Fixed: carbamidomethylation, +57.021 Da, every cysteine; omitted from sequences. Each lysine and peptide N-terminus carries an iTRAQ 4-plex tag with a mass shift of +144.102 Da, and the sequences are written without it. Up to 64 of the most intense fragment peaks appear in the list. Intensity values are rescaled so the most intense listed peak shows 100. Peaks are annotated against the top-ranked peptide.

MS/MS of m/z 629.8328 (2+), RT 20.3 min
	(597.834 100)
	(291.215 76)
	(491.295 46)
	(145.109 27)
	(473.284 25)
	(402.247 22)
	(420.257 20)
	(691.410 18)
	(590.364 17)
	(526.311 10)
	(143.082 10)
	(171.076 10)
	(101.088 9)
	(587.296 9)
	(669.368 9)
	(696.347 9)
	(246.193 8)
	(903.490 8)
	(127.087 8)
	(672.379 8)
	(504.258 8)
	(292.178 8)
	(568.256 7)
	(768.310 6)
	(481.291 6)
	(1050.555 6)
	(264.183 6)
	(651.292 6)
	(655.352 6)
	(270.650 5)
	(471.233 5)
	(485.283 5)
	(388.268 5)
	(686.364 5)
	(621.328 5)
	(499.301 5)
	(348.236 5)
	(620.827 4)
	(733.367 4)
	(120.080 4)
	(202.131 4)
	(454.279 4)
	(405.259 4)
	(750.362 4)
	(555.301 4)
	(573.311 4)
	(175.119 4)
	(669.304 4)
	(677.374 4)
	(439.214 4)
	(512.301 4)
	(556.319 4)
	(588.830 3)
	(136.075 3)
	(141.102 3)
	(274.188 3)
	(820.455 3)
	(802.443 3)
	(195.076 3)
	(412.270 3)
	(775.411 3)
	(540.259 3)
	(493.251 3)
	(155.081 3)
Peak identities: 291.215 [y1], 420.257 [y2], 491.295 [y3], 590.364 [y4], 691.410 [y5], 820.455 [y6], 292.178 [b1], 439.214 [b2], 568.256 [b3], 669.304 [b4], 274.188 [y1-NH3], 402.247 [y2-H2O], 473.284 [y3-H2O], 802.443 [y6-H2O], 903.490 [y7-CH4SO], 504.258 [b3-CH4SO], 651.292 [b4-H2O], 750.362 [b5-H2O], 775.411 [b6-CH4SO], 264.183 [a1], 540.259 [a3], 597.834 [precursor-CH4SO^2], 620.827 [precursor-H2O^2], 120.080 [imm. F], 145.109 [intact tag], 621.328 [precursor-H2O^2+i]
Putative peptide: FM(ox)ETVAEK [confident]
PTMs: oxidation on M2 | Calculated mass: 1257.6519 Da | Precursor error: -0.6 ppm | Share of listed intensity explained: 68% | Bond coverage: 7 of 7 | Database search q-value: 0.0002 | Order taken from the database: none

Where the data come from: The sample under study is from Homo sapiens. Enzyme: trypsin. Which instrument and fragmentation? LTQ Orbitrap and HCD.